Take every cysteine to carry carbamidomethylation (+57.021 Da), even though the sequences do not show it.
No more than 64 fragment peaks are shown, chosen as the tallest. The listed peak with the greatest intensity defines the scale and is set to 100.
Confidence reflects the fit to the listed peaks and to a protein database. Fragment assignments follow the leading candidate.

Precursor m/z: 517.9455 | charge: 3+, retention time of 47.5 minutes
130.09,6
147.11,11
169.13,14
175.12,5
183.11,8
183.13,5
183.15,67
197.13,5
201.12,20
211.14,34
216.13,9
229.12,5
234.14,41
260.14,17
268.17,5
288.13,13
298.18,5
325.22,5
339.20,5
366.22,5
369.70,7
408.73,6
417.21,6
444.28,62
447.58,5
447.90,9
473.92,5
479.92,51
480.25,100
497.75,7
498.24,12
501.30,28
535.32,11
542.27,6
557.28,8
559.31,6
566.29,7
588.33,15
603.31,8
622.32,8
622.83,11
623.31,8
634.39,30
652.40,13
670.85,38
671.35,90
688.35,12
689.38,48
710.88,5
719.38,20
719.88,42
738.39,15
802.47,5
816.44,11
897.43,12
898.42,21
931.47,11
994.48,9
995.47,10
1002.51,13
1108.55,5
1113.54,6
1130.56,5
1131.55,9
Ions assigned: y13+++ at 480.25, y12++ at 671.35, a2 at 183.15, y4 at 444.28, y13++ at 719.88, y2 at 234.14, b2 at 211.14, internal IS at 201.12, y9 at 1002.51, y6 at 688.35, y8 at 931.47, y7 at 816.44, y11++ at 622.83, y1 at 147.11, y10 at 1131.55, y2-H2O at 216.13, b11++ at 603.31, internal IS-H2O at 183.11, internal PPLQ[Deamidated]AD at 623.31, y10-H2O++ at 557.28, y10++ at 566.29, y5 at 559.31, y5-NH3 at 542.27, y10-H2O at 1113.54, y7++ at 408.73, y1-NH3 at 130.09, b10 at 1108.55, internal PIS at 298.18, y13-H2O++ at 710.88
Top hit: IPPLQ[Deamidated]ADKEDPISK
Confidence in the match: high, 99%
PTMs: deamidation on Q5
Elemental formula: C69H114N16O24
Precursor error: -2.9 ppm
Explained intensity: 57%
Bond coverage: 13 of 13
Protein match: Retinoid isomerohydrolase (RPE65, Q16518)
Taxon: Homo sapiens

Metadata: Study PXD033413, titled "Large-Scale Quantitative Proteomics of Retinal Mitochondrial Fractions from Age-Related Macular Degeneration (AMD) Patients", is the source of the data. The sample comes from Homo sapiens. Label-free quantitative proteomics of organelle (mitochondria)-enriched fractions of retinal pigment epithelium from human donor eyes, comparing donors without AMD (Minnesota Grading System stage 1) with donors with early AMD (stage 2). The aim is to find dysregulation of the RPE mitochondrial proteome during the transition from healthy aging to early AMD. Sample details: material: retinal pigment epithelium, organelle-enriched fraction; clinical group: early AMD (Minnesota Grading System stage 2). Digested with trypsin. Tandem mass spectra were obtained on Orbitrap Fusion Lumos.